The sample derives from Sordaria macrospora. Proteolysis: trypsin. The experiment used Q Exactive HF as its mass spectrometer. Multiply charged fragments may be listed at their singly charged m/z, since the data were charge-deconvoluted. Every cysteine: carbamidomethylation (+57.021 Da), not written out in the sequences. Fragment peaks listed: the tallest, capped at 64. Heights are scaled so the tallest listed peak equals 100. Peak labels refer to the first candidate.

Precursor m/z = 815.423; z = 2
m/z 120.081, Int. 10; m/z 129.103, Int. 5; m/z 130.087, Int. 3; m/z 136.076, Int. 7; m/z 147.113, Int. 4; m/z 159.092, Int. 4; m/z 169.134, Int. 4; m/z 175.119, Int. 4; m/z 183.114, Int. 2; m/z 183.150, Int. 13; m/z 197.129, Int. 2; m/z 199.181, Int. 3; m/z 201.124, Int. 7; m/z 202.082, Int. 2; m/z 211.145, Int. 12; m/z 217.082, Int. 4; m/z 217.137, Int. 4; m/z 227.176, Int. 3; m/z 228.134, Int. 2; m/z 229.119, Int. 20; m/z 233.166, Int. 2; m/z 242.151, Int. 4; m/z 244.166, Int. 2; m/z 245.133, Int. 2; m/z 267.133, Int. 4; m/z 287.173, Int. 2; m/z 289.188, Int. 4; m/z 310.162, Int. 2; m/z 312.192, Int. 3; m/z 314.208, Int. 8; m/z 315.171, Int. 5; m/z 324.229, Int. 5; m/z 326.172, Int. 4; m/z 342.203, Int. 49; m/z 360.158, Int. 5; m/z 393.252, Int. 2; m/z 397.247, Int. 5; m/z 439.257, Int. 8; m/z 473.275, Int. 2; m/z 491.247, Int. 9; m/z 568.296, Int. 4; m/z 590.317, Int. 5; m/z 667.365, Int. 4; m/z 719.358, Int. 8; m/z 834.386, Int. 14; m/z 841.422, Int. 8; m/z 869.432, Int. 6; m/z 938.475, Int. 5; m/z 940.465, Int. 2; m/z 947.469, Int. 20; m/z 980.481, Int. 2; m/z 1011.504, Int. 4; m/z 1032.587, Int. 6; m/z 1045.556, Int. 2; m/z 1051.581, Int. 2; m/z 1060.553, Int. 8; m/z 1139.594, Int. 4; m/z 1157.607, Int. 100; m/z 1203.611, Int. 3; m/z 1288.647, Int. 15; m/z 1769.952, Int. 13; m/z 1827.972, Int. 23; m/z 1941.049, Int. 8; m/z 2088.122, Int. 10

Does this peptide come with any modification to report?
The answer is no.

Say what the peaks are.
y1 +K = 147.113, y3 +AA = 289.188, y5 +SD = 491.247, y6 +V = 590.317, y7 +E = 719.358, y8 +D = 834.386, y9 +L = 947.469, y10 +L = 1060.553, y11 +P = 1157.607, y12 +M = 1288.647, b2 +LD = 229.119, b3 +I = 342.203, b10 = 1139.594, y1-H2O = 129.103, y1-NH3 = 130.087, a2 = 201.124, a3 = 314.208, internal PL-CO = 183.150, internal LL-CO = 199.181, internal PL = 211.145, internal IM-CO = 217.137, internal LL = 227.176, internal IM = 245.133, internal PLL = 324.229, internal DIM = 360.158, internal PLLD = 439.257, internal PLLDE = 568.296, internal PLLDEV = 667.365

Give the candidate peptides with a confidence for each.
LDIMPLLDEVSDAAK (99%)

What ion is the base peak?
The peak at m/z 1157.607 is the ion y11, which here means the last 11 residues (PLLDEVSDAAK), charge 1+.

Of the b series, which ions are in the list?
b2, b3 and b10.

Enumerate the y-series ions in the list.
y1, y3, y5, y6, y7, y8, y9, y10, y11 and y12.

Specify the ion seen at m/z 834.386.
The ion at m/z 834.386 is y8, corresponding to the last 8 residues (DEVSDAAK), charge 1+.